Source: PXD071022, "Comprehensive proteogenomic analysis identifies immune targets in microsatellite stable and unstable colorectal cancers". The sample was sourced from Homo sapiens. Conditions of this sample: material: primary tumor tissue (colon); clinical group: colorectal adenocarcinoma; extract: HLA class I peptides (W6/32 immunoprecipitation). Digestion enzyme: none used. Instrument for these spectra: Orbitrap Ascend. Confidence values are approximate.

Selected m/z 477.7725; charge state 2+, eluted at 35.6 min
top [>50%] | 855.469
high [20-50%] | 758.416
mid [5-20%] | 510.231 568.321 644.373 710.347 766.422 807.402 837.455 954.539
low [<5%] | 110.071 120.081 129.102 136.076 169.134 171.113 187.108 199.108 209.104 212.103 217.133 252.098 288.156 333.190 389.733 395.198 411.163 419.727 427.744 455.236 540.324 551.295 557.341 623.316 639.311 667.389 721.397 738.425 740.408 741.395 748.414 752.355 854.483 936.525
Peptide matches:
#1 VPNSRIPTA - firm, 99%
Precursor mass error: +1.1 ppm
Share of listed intensity explained: 69%
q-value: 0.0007
Source protein: Obscurin-like protein 1 (OBSL1, O75147)
Residues: 364-372
Organism: Homo sapiens
Precursor neutral mass: 953.530 Da
Residues whose order the peaks leave open: R5-I6, P7-A9
Identified fragments: y3 (288.156), y5 (557.341), y6 (644.373), y7 (758.416), y8 (855.469), b6 (667.389), y7-H2O (740.408), y7-NH3 (741.395), y8-H2O (837.455), y8-NH3^2 (419.727), a2 (169.134), precursor (954.539), int PT-CO (171.113), int PT (199.108), int PN (212.103), int PNSR (455.236), int PNSRI (568.321)